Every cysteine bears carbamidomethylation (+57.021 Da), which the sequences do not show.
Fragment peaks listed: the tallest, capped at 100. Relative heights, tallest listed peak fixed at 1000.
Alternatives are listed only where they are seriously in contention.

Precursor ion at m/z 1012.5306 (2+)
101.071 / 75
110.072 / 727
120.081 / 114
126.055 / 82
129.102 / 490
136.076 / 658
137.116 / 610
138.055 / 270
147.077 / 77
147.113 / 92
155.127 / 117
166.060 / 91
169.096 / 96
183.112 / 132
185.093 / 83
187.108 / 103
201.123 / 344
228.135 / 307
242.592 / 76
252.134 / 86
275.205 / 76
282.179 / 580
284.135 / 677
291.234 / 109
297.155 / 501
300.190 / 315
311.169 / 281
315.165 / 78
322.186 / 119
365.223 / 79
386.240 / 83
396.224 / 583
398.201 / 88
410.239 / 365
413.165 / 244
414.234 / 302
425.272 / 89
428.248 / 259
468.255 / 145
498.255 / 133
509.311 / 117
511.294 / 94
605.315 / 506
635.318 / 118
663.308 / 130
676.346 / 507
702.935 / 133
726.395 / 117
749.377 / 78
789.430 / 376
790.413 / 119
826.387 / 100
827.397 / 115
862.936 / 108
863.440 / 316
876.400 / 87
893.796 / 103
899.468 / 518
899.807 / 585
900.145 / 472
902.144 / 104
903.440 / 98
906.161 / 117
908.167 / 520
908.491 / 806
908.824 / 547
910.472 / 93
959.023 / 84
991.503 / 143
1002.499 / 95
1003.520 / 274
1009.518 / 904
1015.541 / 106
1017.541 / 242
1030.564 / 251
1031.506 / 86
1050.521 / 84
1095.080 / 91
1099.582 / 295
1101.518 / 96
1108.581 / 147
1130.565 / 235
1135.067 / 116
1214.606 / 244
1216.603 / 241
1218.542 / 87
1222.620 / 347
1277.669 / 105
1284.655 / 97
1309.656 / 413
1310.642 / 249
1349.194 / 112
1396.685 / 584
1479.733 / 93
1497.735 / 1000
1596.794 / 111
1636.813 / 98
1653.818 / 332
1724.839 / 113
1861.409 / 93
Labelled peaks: 101.071 -> imm. Q, 110.072 -> imm. H, 136.076 -> imm. Y, 147.077 -> y_1, 169.096 -> int(SV-H2O), 183.112 -> b_2-H2O, 187.108 -> int(SV), 201.123 -> b_2, 228.135 -> int(VAG), 282.179 -> b_3-H2O, 284.135 -> y_2, 300.190 -> b_3, 315.165 -> int(SVAG), 322.186 -> int(LAH), 410.239 -> b_5-H2O, 428.248 -> b_5, 468.255 -> y_4, 509.311 -> b_6-H2O, 605.315 -> y_5, 676.346 -> y_6, 749.377 -> y_14^2, 789.430 -> y_7, 862.936 -> y_17^2, 1003.520 -> precursor-H2O^2, 1009.518 -> y_9, 1015.541 -> b_11, 1108.581 -> y_10, 1222.620 -> y_11, 1309.656 -> y_12, 1396.685 -> y_13, 1479.733 -> y_14-H2O, 1497.735 -> y_14, 1596.794 -> y_15, 1636.813 -> y_16-NH3, 1653.818 -> y_16, 1724.839 -> y_17
Match: ISVAGVTSSNVGYLAHAIHQ (prob. 99%)
Molecular formula: C89H142N26O28 | Precursor mass error: -1.0 ppm | Matched intensity: 46% | Bonds covered: 16 of 19 | Measured neutral mass: 2023.047 Da

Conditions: Sampled organism(s): Homo sapiens. Recorded for this sample: material: cultured cells; method: SILAC triplex (light, medium, heavy), Q Exactive HCD DDA; mixed cell types: embryonic stem cells, embryonic stem cell-derived MSC, bone marrow-derived MSC; extract: nuclear protein fraction; fraction: 9. Peptides were fragmented with HCD.